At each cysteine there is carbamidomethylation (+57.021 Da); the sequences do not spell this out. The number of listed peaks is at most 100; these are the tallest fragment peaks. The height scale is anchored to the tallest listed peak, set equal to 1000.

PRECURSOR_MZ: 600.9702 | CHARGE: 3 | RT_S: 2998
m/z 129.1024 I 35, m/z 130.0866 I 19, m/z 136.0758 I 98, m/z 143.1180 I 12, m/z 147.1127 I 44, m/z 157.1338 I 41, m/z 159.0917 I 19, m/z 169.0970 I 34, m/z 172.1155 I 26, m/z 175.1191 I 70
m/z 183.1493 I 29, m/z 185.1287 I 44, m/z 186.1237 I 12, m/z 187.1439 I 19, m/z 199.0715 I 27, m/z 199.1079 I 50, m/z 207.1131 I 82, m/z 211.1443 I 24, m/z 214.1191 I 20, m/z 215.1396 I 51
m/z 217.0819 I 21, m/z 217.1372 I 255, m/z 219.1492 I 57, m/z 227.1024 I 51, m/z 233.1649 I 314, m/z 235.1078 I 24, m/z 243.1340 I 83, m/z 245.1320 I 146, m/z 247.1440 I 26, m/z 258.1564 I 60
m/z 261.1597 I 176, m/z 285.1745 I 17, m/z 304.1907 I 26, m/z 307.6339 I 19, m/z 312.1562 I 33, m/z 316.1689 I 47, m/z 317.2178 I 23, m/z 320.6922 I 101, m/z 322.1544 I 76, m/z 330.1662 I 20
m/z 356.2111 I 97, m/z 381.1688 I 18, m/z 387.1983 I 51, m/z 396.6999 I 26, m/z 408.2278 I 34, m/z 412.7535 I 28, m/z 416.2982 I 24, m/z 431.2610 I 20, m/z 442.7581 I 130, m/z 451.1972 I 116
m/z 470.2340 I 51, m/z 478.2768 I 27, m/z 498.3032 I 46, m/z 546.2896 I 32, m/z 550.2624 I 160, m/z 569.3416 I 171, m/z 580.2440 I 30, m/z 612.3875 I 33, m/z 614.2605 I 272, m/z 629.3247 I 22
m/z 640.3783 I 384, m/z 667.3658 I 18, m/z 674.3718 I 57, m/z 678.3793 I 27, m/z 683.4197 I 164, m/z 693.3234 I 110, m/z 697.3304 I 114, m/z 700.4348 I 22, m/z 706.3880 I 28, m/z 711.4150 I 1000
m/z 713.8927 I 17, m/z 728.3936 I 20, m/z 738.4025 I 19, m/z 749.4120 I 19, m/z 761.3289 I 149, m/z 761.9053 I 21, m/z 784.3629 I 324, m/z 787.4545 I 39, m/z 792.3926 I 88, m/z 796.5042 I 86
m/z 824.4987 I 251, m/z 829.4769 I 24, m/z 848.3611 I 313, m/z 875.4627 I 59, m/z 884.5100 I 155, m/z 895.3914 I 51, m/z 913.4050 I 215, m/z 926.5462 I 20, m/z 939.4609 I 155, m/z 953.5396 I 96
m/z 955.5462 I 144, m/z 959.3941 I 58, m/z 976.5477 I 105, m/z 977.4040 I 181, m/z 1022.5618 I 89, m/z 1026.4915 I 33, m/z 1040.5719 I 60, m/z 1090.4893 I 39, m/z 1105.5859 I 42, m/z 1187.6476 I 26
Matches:
* RELVAAALESFYEM[+15.9949]R (confidence 99%)
PTMs: oxidation on M14; Theoretical neutral mass: 1799.8876 Da; Error: +0.6 ppm; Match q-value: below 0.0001; From protein: MoxR family ATPase (H16_A1118, Q0KCL2); Location: 214-228; Taxon: Cupriavidus necator; Measured neutral mass: 1799.889 Da; Stretches of unproven order: R1-V4
Annotation:
136.08  Y immonium
157.13  AL-28 internal
175.12  y1
185.13  AL internal
199.07  ES-18 internal
207.11  SF-28 internal
214.12  AAA internal
215.14  EL-28 internal
217.08  ES internal
235.11  SF internal
243.13  EL internal
258.16  a2
285.17  b5^2
307.63  y4^2
312.16  LES-18 internal
320.69  b6^2
322.15  y2
330.17  LES internal
356.21  b7^2
381.17  y5^2
387.20  y3-64
412.75  b8^2
451.20  y3
498.30  b4
550.26  y4-64
569.34  b5
612.39  a6
614.26  y4
640.38  b6
683.42  a7
693.32  y12-17^2
697.33  y5-64
711.42  b7
761.33  y5
784.36  y6-64
796.50  a8
824.50  b8
848.36  y6
913.41  y7-64
953.54  b9
959.39  y7-18
977.40  y7
1022.56  b10-18
1026.49  y8-64
1040.57  b10
1090.49  y8
1187.65  b11
Probable co-eluting peptide: FLFVM[+15.9949]DAVNK (2+, m/z 600.31): y1 147.11, b2 261.16, b3 408.23, y4 431.26, y5 546.29, y7 792.39, b8 939.46

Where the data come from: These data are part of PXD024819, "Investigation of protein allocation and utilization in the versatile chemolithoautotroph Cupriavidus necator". The sample was obtained from Cupriavidus necator H16. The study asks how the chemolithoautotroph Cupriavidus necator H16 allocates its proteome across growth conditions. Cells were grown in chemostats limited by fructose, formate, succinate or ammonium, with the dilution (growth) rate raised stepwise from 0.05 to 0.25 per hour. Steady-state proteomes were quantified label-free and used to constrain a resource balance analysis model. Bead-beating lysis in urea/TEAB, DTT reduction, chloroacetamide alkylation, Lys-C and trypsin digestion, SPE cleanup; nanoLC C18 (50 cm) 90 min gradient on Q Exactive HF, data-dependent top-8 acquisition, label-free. Experimental condition: strain: H16 (DSM 428); genome: GCA_000009285.2; material: whole cells; setting: chemostat steady state; medium: minimal medium, ammonium limitation (fructose carbon source); dilution rate: 0.25 per hour. The sample was digested using trypsin. Instrument: Q Exactive HF, HCD.